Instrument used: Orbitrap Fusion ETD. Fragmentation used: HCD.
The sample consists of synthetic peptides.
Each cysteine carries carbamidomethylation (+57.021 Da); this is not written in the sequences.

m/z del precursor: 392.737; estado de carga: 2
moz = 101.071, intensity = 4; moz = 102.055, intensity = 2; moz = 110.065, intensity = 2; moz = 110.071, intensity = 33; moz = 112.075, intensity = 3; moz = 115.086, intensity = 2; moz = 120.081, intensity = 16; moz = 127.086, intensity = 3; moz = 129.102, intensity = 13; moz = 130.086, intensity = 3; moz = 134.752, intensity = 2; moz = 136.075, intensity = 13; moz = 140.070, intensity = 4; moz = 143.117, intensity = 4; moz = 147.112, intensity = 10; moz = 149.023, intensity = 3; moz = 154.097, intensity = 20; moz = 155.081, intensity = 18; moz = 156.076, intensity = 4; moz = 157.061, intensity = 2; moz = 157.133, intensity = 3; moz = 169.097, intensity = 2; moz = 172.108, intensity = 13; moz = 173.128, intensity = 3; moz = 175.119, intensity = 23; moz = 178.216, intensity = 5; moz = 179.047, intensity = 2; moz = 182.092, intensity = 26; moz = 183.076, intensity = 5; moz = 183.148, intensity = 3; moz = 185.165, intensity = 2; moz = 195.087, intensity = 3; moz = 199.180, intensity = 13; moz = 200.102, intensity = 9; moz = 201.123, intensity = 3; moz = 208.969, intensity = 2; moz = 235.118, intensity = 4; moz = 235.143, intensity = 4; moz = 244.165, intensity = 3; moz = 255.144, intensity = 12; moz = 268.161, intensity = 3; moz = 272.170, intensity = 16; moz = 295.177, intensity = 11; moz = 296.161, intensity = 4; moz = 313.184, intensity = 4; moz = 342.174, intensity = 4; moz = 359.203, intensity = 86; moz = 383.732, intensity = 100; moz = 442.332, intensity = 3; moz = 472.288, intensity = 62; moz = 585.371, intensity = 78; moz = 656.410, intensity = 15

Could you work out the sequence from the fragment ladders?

The 2+ precursor ion, m/z 392.737, has neutral mass 783.459 Da.

For the y series, read from the C-terminus and start from water plus a proton (19.018):
y1 175.119: +156.101 = R
y2 272.170: +97.051 = P
y3 359.203: +87.033 = S
y4 472.288: +113.085 = L/I
y5 585.371: +113.083 = L/I
y6 656.410: +71.039 = A
Last y -> MH+ (whole peptide): 128.06 = Q

b series, read from the N-terminus, starting from a proton (1.007):
b2 200.102: +199.095 = a gap that fits A + Q (order open)
b3 313.184: +113.082 = L/I

QALISPR matches; calculated mass 783.460 Da. The steps do not tell L from I, so the letters chosen there are not shown by the ladders.

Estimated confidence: almost certain
Peak annotations:
  101.071 a1
  172.108 a2
  173.128 IS-28 internal
  175.119 y1
  182.092 b2-18
  183.076 b2-17
  200.102 b2
  201.123 IS internal
  255.144 y2-17
  272.170 y2
  295.177 b3-18
  296.161 b3-17
  313.184 b3
  342.174 y3-17
  359.203 y3
  383.732 prec-18^2
  472.288 y4
  585.371 y5
  656.410 y6